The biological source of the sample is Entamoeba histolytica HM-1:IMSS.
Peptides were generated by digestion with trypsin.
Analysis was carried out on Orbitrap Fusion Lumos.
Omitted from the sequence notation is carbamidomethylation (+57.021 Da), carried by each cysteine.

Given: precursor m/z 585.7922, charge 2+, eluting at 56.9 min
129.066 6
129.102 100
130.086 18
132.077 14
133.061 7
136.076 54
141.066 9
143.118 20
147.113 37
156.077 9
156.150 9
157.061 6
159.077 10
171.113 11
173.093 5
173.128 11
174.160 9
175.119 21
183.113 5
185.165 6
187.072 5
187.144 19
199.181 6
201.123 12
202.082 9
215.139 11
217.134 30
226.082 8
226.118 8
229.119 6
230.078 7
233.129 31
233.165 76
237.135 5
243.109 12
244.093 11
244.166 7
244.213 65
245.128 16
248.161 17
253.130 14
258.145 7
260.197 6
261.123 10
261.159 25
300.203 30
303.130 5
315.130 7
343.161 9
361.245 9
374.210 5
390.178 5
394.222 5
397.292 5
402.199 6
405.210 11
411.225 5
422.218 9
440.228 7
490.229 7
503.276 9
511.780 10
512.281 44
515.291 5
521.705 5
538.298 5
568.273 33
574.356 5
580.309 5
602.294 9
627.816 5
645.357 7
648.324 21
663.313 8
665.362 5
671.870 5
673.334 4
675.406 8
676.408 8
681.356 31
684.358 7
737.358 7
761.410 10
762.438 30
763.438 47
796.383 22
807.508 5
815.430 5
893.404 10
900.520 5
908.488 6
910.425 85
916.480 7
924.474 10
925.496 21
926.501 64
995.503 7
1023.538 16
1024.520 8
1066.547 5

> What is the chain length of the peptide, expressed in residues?
The peptide has 9 residues.

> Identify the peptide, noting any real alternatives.
FLNDIYTER (confidence 0.99)

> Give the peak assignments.
y1 175.119
y3 405.210
y4 568.273
y5 681.356
y6 796.383
y7 910.425
b2 261.159
b4 490.229
y6-NH3²⁺ 390.178
y7-NH3 893.404
a2 233.165
LND internal 343.161
imm Y 136.076
Likely also present: FPYSTNVLTK, 2+, precursor 585.31. Ions: y1 147.113, b2 245.128, y2 248.161, y3 361.245, y5 574.356, y6 675.406, y7 762.438, y8 925.496